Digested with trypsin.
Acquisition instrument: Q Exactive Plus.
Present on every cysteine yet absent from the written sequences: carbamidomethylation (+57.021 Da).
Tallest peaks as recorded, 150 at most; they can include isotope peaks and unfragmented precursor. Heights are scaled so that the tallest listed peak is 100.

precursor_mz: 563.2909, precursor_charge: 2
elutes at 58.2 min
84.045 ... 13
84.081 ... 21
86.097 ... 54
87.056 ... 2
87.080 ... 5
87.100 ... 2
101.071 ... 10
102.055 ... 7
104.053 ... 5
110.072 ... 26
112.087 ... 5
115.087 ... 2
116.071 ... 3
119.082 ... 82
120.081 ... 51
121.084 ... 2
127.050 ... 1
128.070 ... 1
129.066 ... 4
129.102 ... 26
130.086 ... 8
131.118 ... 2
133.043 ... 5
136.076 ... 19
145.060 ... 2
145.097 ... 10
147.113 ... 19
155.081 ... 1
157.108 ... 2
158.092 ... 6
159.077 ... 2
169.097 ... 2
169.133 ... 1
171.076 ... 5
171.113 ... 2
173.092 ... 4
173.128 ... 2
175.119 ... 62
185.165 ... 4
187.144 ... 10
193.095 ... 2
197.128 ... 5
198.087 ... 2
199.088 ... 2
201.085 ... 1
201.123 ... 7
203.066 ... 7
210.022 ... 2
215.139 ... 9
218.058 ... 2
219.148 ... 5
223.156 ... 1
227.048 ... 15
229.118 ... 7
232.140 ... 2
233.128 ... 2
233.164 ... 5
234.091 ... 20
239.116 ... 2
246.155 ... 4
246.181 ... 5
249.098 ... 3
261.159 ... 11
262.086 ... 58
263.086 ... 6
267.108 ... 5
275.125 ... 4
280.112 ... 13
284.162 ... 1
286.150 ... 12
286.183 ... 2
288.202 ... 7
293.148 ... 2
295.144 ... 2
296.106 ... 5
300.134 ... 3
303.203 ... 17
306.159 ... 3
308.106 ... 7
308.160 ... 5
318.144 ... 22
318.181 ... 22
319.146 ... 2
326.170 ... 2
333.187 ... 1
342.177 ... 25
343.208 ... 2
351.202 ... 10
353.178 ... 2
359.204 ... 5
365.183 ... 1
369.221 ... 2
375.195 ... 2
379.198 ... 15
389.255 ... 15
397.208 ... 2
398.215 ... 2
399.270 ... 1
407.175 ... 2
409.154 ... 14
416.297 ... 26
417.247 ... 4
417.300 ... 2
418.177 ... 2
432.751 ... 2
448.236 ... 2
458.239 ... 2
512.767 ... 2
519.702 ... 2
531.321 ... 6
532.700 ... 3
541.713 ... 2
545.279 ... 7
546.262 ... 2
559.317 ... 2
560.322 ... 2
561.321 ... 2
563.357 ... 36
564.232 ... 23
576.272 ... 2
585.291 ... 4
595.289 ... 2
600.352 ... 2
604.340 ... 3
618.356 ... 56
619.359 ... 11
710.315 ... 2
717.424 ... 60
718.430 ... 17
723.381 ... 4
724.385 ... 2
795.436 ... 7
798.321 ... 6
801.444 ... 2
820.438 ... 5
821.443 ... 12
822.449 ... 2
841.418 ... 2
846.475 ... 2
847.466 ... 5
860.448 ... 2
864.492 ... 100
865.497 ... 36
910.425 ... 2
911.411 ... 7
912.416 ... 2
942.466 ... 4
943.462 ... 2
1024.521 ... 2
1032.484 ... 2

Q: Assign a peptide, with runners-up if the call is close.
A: TCFVSDLKR
Chance of being right: 99%

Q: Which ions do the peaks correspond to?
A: 175.119 = y1; 416.297 = y3; 531.321 = y4; 618.356 = y5; 717.424 = y6; 864.492 = y7; 432.751 = y7++; 1024.521 = y8; 512.767 = y8++; 262.086 = b2; 409.154 = b3; 157.108 = y1-H2O; 158.092 = y1-NH3; 399.270 = y3-NH3; 600.352 = y5-H2O; 846.475 = y7-H2O; 847.466 = y7-NH3; 234.091 = a2; 201.123 = internal DL-CO; 203.066 = internal SD; 229.118 = internal DL; 280.112 = internal CF-CO; 308.106 = internal CF; 407.175 = internal CFV; 84.081 = imm(K-NH3); 86.097 = imm(L/I); 112.087 = imm(R-NH3); 120.081 = imm(F); 133.043 = imm(C(cam)); 87.100 = imm(L/I) isotope; 121.084 = imm(F) isotope; 263.086 = b2 isotope; 417.300 = y3 isotope; 619.359 = y5 isotope; 718.430 = y6 isotope; 865.497 = y7 isotope

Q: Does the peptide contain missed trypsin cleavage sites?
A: Cleavage was missed after K8, for a total of 1.

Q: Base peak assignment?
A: The ion y7 accounts for m/z 864.492: the last 7 residues (FVSDLKR), charge 1+.

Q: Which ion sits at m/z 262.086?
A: That peak, m/z 262.086, is b2: the first 2 residues (TC), charge 1+.

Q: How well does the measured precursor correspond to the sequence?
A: theoretical_mz=563.2897; error=+2.1 ppm.